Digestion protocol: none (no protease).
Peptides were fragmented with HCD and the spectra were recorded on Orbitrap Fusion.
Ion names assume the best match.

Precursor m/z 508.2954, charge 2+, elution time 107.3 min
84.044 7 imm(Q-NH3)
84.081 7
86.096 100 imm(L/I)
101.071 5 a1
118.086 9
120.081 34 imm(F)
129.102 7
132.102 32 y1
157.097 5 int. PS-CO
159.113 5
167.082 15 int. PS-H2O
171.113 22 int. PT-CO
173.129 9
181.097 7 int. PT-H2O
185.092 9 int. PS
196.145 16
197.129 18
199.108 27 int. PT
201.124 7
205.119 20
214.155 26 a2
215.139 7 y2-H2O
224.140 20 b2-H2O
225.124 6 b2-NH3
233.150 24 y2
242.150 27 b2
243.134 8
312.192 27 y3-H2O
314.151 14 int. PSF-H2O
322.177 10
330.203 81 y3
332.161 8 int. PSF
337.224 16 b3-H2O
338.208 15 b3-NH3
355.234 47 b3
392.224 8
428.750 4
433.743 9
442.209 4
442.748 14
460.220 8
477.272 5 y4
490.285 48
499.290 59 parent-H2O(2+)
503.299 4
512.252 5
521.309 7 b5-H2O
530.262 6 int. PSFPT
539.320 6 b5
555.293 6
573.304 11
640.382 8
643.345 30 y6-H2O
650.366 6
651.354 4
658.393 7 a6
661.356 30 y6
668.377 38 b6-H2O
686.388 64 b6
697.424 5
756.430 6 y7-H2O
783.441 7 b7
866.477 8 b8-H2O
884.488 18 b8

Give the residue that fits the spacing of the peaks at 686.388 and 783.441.
Gap of 97.053 observed, consistent with residue mass 97.053 for proline (P).

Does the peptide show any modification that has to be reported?
No, there is none to report.

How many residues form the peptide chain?
Its length is 9 residues.

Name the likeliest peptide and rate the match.
QLLPSFPTL
How sure: high, 99%
Runners-up: -